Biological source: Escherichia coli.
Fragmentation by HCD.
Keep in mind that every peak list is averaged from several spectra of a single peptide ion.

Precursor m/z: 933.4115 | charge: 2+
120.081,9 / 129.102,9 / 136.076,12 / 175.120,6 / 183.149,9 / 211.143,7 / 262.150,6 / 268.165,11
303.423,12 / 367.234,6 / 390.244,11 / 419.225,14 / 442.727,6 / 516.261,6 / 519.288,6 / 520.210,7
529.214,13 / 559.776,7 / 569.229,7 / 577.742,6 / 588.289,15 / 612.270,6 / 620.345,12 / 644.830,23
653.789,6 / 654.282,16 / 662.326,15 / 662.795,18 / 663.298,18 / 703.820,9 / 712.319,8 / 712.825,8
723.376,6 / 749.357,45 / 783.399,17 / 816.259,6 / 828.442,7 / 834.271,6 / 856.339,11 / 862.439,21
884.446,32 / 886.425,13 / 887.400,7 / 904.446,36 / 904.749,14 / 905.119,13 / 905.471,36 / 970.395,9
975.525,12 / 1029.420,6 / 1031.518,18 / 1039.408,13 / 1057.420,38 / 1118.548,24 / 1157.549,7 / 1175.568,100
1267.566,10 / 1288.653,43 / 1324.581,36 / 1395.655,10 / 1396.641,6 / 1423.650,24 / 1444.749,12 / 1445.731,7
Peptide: SC(+57.02)AAAGTEC(+39.99)LISGWGNTK
Assignment confidence: strong, 90%
Other contenders: none close
Modifications: carbamidomethylation on C2 and cyclised carbamidomethylation on C9 | Theoretical neutral mass: 1864.8084 Da | Share of listed intensity explained: 12% | Backbone bonds with an ion: 5 of 17 | Order taken from the database: S1-C9, G13-W14, G15-K18
Annotated peaks:
120.081,9 unassigned / 129.102,9 y1-H2O / 136.076,12 unassigned / 175.120,6 unassigned / 183.149,9 unassigned / 211.143,7 unassigned / 262.150,6 unassigned / 268.165,11 unassigned
303.423,12 unassigned / 367.234,6 unassigned / 390.244,11 unassigned / 419.225,14 y4 / 442.727,6 unassigned / 516.261,6 unassigned / 519.288,6 unassigned / 520.210,7 unassigned
529.214,13 unassigned / 559.776,7 unassigned / 569.229,7 unassigned / 577.742,6 unassigned / 588.289,15 unassigned / 612.270,6 unassigned / 620.345,12 unassigned / 644.830,23 unassigned
653.789,6 unassigned / 654.282,16 unassigned / 662.326,15 y6 / 662.795,18 unassigned / 663.298,18 unassigned / 703.820,9 unassigned / 712.319,8 unassigned / 712.825,8 unassigned
723.376,6 unassigned / 749.357,45 y7 / 783.399,17 unassigned / 816.259,6 unassigned / 828.442,7 unassigned / 834.271,6 unassigned / 856.339,11 unassigned / 862.439,21 y8
884.446,32 unassigned / 886.425,13 unassigned / 887.400,7 unassigned / 904.446,36 unassigned / 904.749,14 unassigned / 905.119,13 unassigned / 905.471,36 unassigned / 970.395,9 unassigned
975.525,12 y9 / 1029.420,6 unassigned / 1031.518,18 unassigned / 1039.408,13 unassigned / 1057.420,38 unassigned / 1118.548,24 unassigned / 1157.549,7 unassigned / 1175.568,100 unassigned
1267.566,10 unassigned / 1288.653,43 unassigned / 1324.581,36 unassigned / 1395.655,10 unassigned / 1396.641,6 unassigned / 1423.650,24 unassigned / 1444.749,12 unassigned / 1445.731,7 unassigned